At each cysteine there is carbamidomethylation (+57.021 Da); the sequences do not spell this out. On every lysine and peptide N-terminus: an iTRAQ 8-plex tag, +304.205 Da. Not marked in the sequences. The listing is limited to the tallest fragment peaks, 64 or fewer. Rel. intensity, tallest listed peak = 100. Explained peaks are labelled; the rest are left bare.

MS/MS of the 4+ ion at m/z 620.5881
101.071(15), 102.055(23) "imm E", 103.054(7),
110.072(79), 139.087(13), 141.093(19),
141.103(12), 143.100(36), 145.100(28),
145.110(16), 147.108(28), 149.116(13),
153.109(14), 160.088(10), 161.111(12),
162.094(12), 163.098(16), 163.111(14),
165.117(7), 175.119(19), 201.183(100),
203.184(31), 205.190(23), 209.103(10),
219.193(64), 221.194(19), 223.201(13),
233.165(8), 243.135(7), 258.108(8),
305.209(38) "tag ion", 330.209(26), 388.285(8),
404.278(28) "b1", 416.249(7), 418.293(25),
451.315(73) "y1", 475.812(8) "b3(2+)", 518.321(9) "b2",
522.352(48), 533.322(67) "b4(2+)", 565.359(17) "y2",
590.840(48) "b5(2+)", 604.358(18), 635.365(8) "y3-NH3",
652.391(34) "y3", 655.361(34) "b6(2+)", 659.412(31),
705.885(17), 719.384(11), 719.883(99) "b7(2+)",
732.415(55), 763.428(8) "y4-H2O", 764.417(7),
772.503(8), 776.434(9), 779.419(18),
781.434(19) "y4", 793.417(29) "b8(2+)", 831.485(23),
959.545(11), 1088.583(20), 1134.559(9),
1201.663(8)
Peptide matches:
1. VNKDDEEFIESNK	secure
Mods: only the fixed ones
Elemental formula: C87[13C]21H175N26[15N]3O36
Calculated monoisotopic mass: 2478.3370 Da
Precursor mass error: -5.5 ppm
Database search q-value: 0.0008
From protein: Ceruloplasmin (CP, P00450)
Location: 945-957
Protein's organism: Homo sapiens
Neutral mass: 2478.323 Da
Stretches of unproven order: none

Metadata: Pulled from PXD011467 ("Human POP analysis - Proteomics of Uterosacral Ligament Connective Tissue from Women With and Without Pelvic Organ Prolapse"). Taxonomy: Homo sapiens. The sample: material: uterosacral ligament connective tissue. Proteolysis was carried out with trypsin. Instrument of acquisition: Q Exactive.